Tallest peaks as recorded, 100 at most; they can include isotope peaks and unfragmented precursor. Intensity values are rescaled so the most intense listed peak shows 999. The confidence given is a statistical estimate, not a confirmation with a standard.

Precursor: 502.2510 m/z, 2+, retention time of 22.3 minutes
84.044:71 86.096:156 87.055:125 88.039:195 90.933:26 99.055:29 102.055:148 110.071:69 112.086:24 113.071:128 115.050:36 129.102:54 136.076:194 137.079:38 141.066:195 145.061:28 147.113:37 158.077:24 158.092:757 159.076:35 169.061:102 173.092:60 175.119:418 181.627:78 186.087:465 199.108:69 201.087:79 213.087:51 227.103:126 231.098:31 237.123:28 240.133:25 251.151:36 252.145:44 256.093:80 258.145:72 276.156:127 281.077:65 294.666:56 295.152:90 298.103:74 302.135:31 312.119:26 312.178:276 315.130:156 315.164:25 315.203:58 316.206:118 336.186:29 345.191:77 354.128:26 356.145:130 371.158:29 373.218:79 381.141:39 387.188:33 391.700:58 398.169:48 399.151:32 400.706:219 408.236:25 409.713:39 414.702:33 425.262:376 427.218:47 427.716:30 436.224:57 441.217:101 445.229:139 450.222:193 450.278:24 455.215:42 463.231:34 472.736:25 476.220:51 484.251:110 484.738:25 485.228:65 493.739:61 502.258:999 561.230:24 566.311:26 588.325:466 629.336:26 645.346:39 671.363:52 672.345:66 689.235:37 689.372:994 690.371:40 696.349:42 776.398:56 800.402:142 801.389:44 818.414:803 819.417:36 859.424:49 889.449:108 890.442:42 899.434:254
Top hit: NAETYLHR (secure, 99%)
Mods: none | Elemental formula: C43H66N14O14 | Theoretical neutral mass: 1002.4883 Da | Precursor error: -0.8 ppm | Intensity explained: 62%
Fragment matches: y1 +R 175.119; y2 +H 312.178; y3 +L 425.262; y4 +Y 588.325; y4²⁺ 294.666; y5 +T 689.372; y5²⁺ 345.191; y6 +E 818.414; y6²⁺ 409.713; y7 +A 889.449; y7²⁺ 445.229; b2 +NA 186.087; b3 +E 315.130; y2-NH3 295.152; y3-NH3 408.236; y5-H2O 671.363; y5-NH3 672.345; y5-H2O²⁺ 336.186; y6-H2O 800.402; y6-NH3 801.389; y6-H2O²⁺ 400.706; y7-H2O²⁺ 436.224; b2-NH3 169.061; b3-NH3 298.103; b4-H2O 398.169; b4-NH3 399.151; b5-H2O 561.230; a1 87.055; a2 158.092; parent-NH3²⁺ 493.739; internal-AE-CO 173.092; internal-AE 201.087; internal-ET-H2O 213.087; internal-ET 231.098; internal-LH 251.151; internal-AET 302.135; imm E-H2O 84.044; imm L/I 86.096; imm E 102.055; imm H 110.071; imm R-NH3 112.086; imm Y 136.076; imm Y M+1 137.079; y5 M+1 690.371; y6 M+1 819.417

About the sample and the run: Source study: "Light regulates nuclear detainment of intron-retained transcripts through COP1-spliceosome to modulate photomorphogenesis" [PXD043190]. In terms of species, the sample is from Arabidopsis thaliana. Digestion was done with trypsin. Tandem mass spectra were obtained on Orbitrap Fusion by means of HCD fragmentation.